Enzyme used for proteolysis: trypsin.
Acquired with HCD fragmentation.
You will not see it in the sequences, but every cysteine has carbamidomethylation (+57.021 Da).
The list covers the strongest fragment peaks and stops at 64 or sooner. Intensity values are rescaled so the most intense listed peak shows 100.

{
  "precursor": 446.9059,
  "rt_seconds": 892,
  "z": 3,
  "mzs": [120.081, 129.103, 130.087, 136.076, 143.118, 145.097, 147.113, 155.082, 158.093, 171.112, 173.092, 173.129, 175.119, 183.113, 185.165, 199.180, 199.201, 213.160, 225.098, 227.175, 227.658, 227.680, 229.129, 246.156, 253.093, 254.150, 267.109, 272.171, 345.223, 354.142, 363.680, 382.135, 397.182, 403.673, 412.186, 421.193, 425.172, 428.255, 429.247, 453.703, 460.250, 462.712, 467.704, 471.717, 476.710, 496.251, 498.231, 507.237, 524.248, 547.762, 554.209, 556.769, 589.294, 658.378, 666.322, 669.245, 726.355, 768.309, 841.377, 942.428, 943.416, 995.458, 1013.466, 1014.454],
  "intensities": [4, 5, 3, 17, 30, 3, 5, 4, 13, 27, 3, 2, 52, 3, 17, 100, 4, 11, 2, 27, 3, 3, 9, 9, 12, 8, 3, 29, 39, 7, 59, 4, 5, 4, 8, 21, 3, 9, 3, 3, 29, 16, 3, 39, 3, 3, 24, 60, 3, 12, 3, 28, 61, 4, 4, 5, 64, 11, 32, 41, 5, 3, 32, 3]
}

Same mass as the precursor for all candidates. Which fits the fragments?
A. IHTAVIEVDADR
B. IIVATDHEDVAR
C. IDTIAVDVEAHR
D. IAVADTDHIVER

Pick B, IIVATDHEDVAR. The counts of b and y ions that match are 1 for A, 15 for B, 3 for C and 1 for D.

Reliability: almost certain
Fragment annotation: int(VA-CO) 143.118 | int(AT-CO) 145.097 | int(AT-H2O) 155.082 | y1-NH3 158.093 | int(VA) 171.112 | int(AT) 173.092 | y1 175.119 | int(IV-CO) 185.165 | a2 199.180 | int(IV) 213.160 | int(DH-CO) 225.098 | b2 227.175 | y2-NH3 229.129 | y2 246.156 | int(DH) 253.093 | int(HE) 267.109 | y3 345.223 | int(TDH) 354.142 | y6^2 363.680 | int(DHE) 382.135 | y7-H2O^2 412.186 | y7^2 421.193 | y4 460.250 | y8-H2O^2 462.712 | y8^2 471.717 | y9-H2O^2 498.231 | y9^2 507.237 | y10-H2O^2 547.762 | y10^2 556.769 | y5 589.294 | y6 726.355 | y7 841.377 | y8 942.428 | y9-H2O 995.458 | y9 1013.466